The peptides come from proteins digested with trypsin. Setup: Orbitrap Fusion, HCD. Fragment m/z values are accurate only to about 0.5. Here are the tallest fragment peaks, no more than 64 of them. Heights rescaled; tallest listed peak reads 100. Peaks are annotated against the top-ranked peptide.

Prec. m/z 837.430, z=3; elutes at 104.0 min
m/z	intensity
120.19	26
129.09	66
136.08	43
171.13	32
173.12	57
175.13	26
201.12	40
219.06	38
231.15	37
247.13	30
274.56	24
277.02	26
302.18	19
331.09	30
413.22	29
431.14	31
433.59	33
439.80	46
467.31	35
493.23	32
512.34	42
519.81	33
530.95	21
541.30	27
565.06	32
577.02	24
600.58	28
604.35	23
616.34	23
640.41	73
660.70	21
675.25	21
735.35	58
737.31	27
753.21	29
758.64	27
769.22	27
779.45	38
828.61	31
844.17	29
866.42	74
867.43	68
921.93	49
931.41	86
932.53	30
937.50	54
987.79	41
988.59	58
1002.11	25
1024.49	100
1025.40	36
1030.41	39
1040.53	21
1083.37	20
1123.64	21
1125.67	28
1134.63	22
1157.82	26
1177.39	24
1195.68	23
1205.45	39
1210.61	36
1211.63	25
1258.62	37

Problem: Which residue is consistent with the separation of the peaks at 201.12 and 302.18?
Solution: The gap amounts to 101.06; the matching residue is threonine (T) at residue mass 101.05.

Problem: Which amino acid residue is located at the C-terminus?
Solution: Lysine, i.e. K.

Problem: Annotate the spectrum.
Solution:
y5	493.23
y5^2	247.13
y6	640.41
y8	866.42
y9	937.50
y10	1024.49
y11	1123.64
y12	1210.61
y21^2	1040.53
y24^2	1205.45
b2	201.12
b3	302.18
b4	431.14
y1-H2O	129.09
b4-H2O	413.22
a2	173.12
imm. F	120.19
y10 13C	1025.40
y12 13C	1211.63

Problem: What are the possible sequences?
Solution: TVTEVPAAISSMLSVSAPEFGTTSK, very high, 99%

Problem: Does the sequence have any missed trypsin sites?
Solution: No missed sites.

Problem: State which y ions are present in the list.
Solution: y5, y6, y8, y9, y10, y11, y12, y21 and y24.

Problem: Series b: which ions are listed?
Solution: b2, b3 and b4.